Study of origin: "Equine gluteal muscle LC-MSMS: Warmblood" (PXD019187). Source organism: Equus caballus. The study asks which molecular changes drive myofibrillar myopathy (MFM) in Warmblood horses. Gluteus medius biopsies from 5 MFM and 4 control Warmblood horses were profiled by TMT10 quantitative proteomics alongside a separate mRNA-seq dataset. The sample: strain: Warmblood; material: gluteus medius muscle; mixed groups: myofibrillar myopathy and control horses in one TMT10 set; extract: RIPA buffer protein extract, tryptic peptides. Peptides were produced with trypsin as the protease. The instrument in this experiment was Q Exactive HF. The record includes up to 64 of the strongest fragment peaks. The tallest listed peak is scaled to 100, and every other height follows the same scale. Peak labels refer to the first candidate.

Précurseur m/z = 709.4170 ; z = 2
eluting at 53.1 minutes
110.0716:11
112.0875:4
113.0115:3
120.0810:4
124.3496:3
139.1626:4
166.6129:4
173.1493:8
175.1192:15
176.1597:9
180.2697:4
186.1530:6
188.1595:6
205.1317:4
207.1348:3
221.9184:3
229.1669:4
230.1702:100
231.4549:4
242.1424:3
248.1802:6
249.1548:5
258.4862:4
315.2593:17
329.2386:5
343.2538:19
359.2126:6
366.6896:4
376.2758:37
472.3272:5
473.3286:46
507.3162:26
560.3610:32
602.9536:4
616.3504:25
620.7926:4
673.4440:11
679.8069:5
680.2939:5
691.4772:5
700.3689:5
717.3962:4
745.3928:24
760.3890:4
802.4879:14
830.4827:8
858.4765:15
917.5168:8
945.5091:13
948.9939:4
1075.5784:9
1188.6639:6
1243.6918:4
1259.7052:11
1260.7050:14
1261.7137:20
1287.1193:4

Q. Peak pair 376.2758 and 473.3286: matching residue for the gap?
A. Observed difference: 97.0528. Matching residue: proline (P). Residue mass: 97.0528.

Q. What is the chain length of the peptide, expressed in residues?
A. 9 residues in total.

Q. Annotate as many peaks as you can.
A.
- y1 +K(+229.16), 376.28
- y2 +P, 473.33
- y3 +S, 560.36
- y4 +I, 673.44
- y5 +E, 802.49
- y6 +D, 917.52
- y8 +GT, 1075.58
- b1 +(+229.16)-L, 343.25
- b4 +GTD, 616.35
- b5 +E, 745.39
- b6 +I, 858.48
- b7 +S, 945.51
- a1, 315.26
- a5, 717.40
- a6, 830.48
- cleaved tag, 230.17

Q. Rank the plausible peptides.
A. (+229.16)-LGTDEISPK(+229.16)
ID confidence: 0.99

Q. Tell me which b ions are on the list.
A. b1, b4, b5, b6 and b7.

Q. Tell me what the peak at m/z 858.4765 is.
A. The peak at m/z 858.4765 belongs to b6, i.e. the first 6 residues (LGTDEI), charge 1+.

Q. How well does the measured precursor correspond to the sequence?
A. Error -2.5 ppm vs. calculated m/z 709.4188.